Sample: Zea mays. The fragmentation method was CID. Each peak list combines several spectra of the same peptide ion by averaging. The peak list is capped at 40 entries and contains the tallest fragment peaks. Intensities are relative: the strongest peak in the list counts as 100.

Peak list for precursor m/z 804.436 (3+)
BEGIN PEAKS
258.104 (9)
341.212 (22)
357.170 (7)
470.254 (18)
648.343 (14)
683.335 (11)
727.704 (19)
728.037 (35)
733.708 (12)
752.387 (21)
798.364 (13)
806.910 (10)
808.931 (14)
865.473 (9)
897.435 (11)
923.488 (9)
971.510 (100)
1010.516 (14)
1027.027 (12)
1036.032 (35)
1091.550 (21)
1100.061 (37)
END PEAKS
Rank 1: LVQEPDLIGVSHLLVDEIHER
Confidence: 0.99
Modified residues: none
Chemical formula: C107H175N29O34
Interpreted peaks: 971.510 [y17^2+], 1100.061 [y19^2+], 1036.032 [y18^2+], 341.212 [b3], 1091.550 [y19-NH3^2+], 752.387 [y13^2+], 470.254 [b4], 1010.516 [y8], 808.931 [y14^2+], 798.364 [y6], 1027.027 [y18-H2O^2+], 733.708 [y19^3+], 897.435 [y7], 683.335 [y5], 865.473 [y15^2+], 258.104 [int(QE)], 357.170 [int(VQE)]